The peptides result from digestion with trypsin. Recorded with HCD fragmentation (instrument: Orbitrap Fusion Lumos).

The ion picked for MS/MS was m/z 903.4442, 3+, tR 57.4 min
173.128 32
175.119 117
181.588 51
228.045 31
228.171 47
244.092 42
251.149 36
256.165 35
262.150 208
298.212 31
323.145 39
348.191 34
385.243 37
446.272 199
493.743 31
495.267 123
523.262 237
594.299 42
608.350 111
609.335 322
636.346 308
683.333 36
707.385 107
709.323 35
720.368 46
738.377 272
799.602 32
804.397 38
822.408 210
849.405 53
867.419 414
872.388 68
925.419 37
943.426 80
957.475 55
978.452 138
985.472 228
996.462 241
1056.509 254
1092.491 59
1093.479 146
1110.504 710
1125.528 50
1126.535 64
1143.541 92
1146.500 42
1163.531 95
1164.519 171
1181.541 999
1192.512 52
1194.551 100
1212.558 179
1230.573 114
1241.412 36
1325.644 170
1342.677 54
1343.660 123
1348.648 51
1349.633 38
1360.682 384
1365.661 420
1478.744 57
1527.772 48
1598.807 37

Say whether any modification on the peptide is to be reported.
Yes. To report: propionylation on K14 and propionylation on K21.

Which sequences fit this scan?
ISGQHIADYASSLK[+56.0262]ANEEEYK[+56.0262]SR
Estimated confidence: good

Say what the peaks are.
175.12 -> y1+; 262.15 -> y2+; 446.27 -> y3+; 609.34 -> y4+; 738.38 -> y5+; 867.42 -> y6+; 996.46 -> y7+; 1110.50 -> y8+; 1181.54 -> y9+; 1365.66 -> y10+; 683.33 -> y10++; 1478.74 -> y11+; 523.26 -> b5+; 636.35 -> b6+; 707.39 -> b7+; 822.41 -> b8+; 985.47 -> b9+; 1056.51 -> b10+; 1143.54 -> b11+; 1230.57 -> b12+; 1343.66 -> b13+; 1527.77 -> b14+; 1598.81 -> b15+; 720.37 -> y5-H2O+; 849.41 -> y6-H2O+; 978.45 -> y7-H2O+; 1092.49 -> y8-H2O+; 1093.48 -> y8-NH3+; 1163.53 -> y9-H2O+; 1164.52 -> y9-NH3+; 804.40 -> b8-H2O+; 1125.53 -> b11-H2O+; 1212.56 -> b12-H2O+; 1325.64 -> b13-H2O+; 173.13 -> a2+; 495.27 -> a5+; 608.35 -> a6+; 957.48 -> a9+; 228.17 -> internal-K[+56.0262]A-CO; 244.09 -> internal-NE; 251.15 -> internal-HI; 256.17 -> internal-K[+56.0262]A; 298.21 -> internal-LK[+56.0262]; 323.15 -> internal-GQH; 348.19 -> internal-YK[+56.0262]; 385.24 -> internal-SLK[+56.0262]; 1126.54 -> b11-H2O+ iso1

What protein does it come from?
Large ribosomal subunit protein uL18 (rpl18p, A0A060HR24, Nitrososphaera viennensis), residues 138 to 160.

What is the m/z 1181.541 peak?
The annotation at m/z 1181.541 is y9+, which stands for the last 9 residues (ANEEEYKSR), charge 1+.